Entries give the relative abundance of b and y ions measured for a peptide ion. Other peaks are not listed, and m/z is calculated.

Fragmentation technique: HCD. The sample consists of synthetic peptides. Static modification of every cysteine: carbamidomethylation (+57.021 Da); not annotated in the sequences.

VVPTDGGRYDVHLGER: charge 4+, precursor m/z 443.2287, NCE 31
175.119; 2717 = y(1)
199.144; 2056 = b(2)
306.167; 1381 = y(5)++
355.701; 1777 = y(6)++
361.183; 1564 = y(3)
420.214; 406 = y(11)+++
458.557; 435 = y(12)+++
474.267; 2864 = y(4)
492.239; 1716 = y(13)+++
524.590; 1975 = y(14)+++
629.818; 6074 = y(11)++
687.331; 6377 = y(12)++
710.394; 1648 = y(6)
737.855; 10000 = y(13)++

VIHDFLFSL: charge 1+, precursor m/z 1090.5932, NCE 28
350.219; 2686 = b(3)
465.246; 4382 = b(4)
612.314; 8491 = b(5)
725.398; 10000 = b(6)
872.466; 6372 = b(7)
878.441; 3611 = y(7)
959.499; 3013 = b(8)
991.525; 371 = y(8)

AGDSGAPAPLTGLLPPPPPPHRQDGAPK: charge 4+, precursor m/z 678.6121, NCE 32
129.066; 308 = b(2)
147.113; 411 = y(1)
244.093; 541 = b(3)
244.166; 1710 = y(2)
331.125; 462 = b(4)
372.224; 974 = y(4)
388.146; 385 = b(5)
400.548; 308 = y(11)+++
432.898; 1293 = y(12)+++
459.183; 1263 = b(6)
465.249; 2598 = y(13)+++
487.251; 95 = y(5)
497.600; 5972 = y(14)+++
503.265; 377 = y(9)++
551.791; 2098 = y(10)++
556.236; 179 = b(7)
600.318; 4104 = y(11)++
615.310; 127 = y(6)
627.273; 1194 = b(8)
648.844; 10000 = y(12)++
697.370; 5044 = y(13)++
724.326; 162 = b(9)
745.897; 8750 = y(14)++
771.411; 122 = y(7)
794.441; 195 = y(24)+++
802.439; 410 = y(15)++
837.410; 297 = b(10)
938.015; 135 = y(18)++
995.479; 1808 = b(12)
1005.522; 348 = y(9)
1102.575; 523 = y(10)
1108.563; 1545 = b(13)
1199.628; 806 = y(11)
1221.647; 379 = b(14)
1296.681; 913 = y(12)
1393.734; 159 = y(13)

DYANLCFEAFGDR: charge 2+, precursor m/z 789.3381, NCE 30
175.119; 2581 = y(1)
279.098; 6523 = b(2)
290.146; 272 = y(2)
347.167; 2822 = y(3)
350.135; 2576 = b(3)
464.178; 1831 = b(4)
494.236; 2361 = y(4)
501.211; 263 = y(8)++
557.753; 68 = y(9)++
565.273; 3691 = y(5)
577.262; 1993 = b(5)
694.315; 3337 = y(6)
737.292; 217 = b(6)
841.384; 5967 = y(7)
1001.415; 10000 = y(8)
1114.499; 3379 = y(9)
1228.542; 2922 = y(10)
1299.579; 1465 = y(11)

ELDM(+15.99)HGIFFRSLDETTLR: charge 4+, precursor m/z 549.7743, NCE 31
175.119; 2462 = y(1)
243.134; 585 = b(2)
288.203; 2725 = y(2)
389.251; 5933 = y(3)
490.298; 3799 = y(4)
564.634; 4109 = y(14)+++
613.645; 1348 = y(15)+++
619.330; 5972 = y(10)++
619.341; 5972 = y(5)
651.988; 5806 = y(16)+++
689.682; 1103 = y(17)+++
692.865; 10000 = y(11)++
734.368; 1114 = y(6)
749.407; 1348 = y(12)++
777.917; 4377 = y(13)++
846.447; 2111 = y(14)++
847.452; 548 = y(7)

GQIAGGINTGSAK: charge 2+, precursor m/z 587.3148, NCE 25
147.113; 130 = y(1)
186.087; 10000 = b(2)
218.150; 141 = y(2)
299.171; 4897 = b(3)
305.182; 132 = y(3)
362.203; 254 = y(4)
370.208; 1819 = b(4)
402.714; 75 = y(9)++
427.230; 341 = b(5)
438.233; 216 = y(10)++
463.251; 272 = y(5)
484.251; 181 = b(6)
494.775; 2136 = y(11)++
558.804; 60 = y(12)++
577.294; 1118 = y(6)
597.336; 190 = b(7)
690.378; 471 = y(7)
711.378; 30 = b(8)
747.400; 1486 = y(8)
804.421; 7705 = y(9)
812.426; 50 = b(9)
869.448; 23 = b(10)
875.458; 8770 = y(10)
956.480; 33 = b(11)
988.542; 3379 = y(11)
1027.517; 29 = b(12)

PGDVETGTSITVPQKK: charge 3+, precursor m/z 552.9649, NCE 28
147.113; 1443 = y(1)
155.081; 1053 = b(2)
250.663; 885 = y(4)++
270.108; 1161 = b(3)
275.208; 640 = y(2)
300.197; 429 = y(5)++
350.721; 956 = y(6)++
369.177; 1163 = b(4)
407.263; 845 = y(7)++
450.779; 1414 = y(8)++
498.219; 1484 = b(5)
500.319; 10000 = y(4)
580.338; 901 = y(11)++
599.388; 2095 = y(5)
644.859; 816 = y(12)++
656.289; 905 = b(7)
694.393; 808 = y(13)++
700.435; 6890 = y(6)
751.907; 1306 = y(14)++
757.336; 817 = b(8)
780.417; 2900 = y(15)++
813.519; 1443 = y(7)
844.368; 2144 = b(9)
900.551; 1349 = y(8)
1058.500; 490 = b(11)

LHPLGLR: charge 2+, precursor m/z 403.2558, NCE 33
175.119; 4780 = y(1)
251.150; 5137 = b(2)
288.203; 1198 = y(2)
345.224; 892 = y(3)
346.714; 656 = y(6)++
555.361; 10000 = y(5)

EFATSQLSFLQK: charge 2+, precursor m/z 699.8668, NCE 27
147.113; 1599 = y(1)
275.171; 1884 = y(2)
277.118; 4233 = b(2)
348.155; 1550 = b(3)
388.255; 2362 = y(3)
432.253; 323 = y(7)++
449.203; 895 = b(4)
475.769; 294 = y(8)++
526.293; 566 = y(9)++
535.324; 1954 = y(4)
536.235; 129 = b(5)
561.811; 471 = y(10)++
622.356; 7041 = y(5)
635.346; 117 = y(11)++
735.440; 5493 = y(6)
777.378; 640 = b(7)
863.499; 4016 = y(7)
950.531; 10000 = y(8)
1051.578; 7681 = y(9)
1122.615; 6836 = y(10)
1269.684; 105 = y(11)

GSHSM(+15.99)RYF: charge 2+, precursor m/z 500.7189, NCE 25
145.061; 215 = b(2)
166.086; 886 = y(1)
282.120; 2441 = b(3)
329.150; 352 = y(2)
336.648; 365 = b(6)++
369.152; 792 = b(4)
418.179; 3062 = b(7)++
428.692; 10000 = y(6)++
472.208; 1642 = y(7)++
485.251; 429 = y(3)
632.286; 1290 = y(4)
672.288; 298 = b(6)
719.318; 6196 = y(5)
835.352; 293 = b(7)
856.377; 735 = y(6)